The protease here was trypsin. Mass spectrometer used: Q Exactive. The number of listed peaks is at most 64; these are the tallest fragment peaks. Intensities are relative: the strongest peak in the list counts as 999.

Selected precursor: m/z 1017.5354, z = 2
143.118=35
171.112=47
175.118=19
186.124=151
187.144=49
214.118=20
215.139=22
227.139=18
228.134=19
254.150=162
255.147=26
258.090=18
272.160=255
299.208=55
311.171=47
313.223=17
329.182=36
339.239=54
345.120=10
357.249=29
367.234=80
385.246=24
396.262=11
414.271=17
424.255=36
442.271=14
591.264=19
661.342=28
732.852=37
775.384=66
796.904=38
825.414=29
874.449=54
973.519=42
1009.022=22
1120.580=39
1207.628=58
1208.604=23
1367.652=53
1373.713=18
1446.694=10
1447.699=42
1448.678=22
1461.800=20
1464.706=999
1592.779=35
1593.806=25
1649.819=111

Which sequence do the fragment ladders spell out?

The neutral mass is 2033.056 Da for the 2+ precursor at m/z 1017.5354.

y ladder as read from the C-terminus, with water plus a proton (19.018) as the base:
y1 175.118: +156.100 = R
y? 661.342: +486.224 = an unassigned stretch
y? 775.384: +114.042 = N
y? 874.449: +99.065 = V
y? 973.519: +99.070 = V
y? 1120.580: +147.061 = F
y? 1207.628: +87.048 = S
y? 1367.652: +160.024 = C(+57.02)
y? 1464.706: +97.054 = P
y? 1649.819: +185.113 = a gap, perhaps G + K
Subtract the last y ion from the whole peptide (MH+): 384.24 = an unassigned stretch

b series, read from the N-terminus, starting from a proton (1.007):
b2 171.112: +170.105 = a gap, perhaps A + V, or G + L/I
b3 272.160: +101.048 = T
b4 385.246: +113.086 = L/I
b5 442.271: +57.025 = G
b? 1373.713: +931.442 = an unassigned stretch

The complement of y 1464.706 lies 128.09 from b 442.271: K

Reading, N- to C-terminus: [170.105]TLGKPC(+57.02)SFVVN[486.224]R (unresolved stretches are given as masses). Any L could be I.

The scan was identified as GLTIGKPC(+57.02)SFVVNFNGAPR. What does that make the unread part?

170.105 = GL (calculated 170.106)
486.224 = FNGAP (calculated 486.223)
The peptide's calculated mass is 2033.052 Da.

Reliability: very high
Assignments: 175.118 (y1); 661.342 (y6); 775.384 (y7); 874.449 (y8); 973.519 (y9); 1120.580 (y10); 1207.628 (y11); 1367.652 (y12); 1464.706 (y13); 732.852 (y13++); 796.904 (y14++); 1649.819 (y15); 825.414 (y15++); 171.112 (b2); 272.160 (b3); 385.246 (b4); 442.271 (b5); 1373.713 (b13); 255.147 (y2-NH3); 1446.694 (y13-H2O); 254.150 (b3-H2O); 367.234 (b4-H2O); 424.255 (b5-H2O); 143.118 (a2); 357.249 (a4); 414.271 (a5); 1009.022 (precursor-NH3++); 186.124 (internal GK); 187.144 (internal LT-CO); 214.118 (internal VN); 215.139 (internal LT); 258.090 (internal PC(+57.02)); 299.208 (internal IGK); 345.120 (internal PC(+57.02)S); 396.262 (internal IGKP)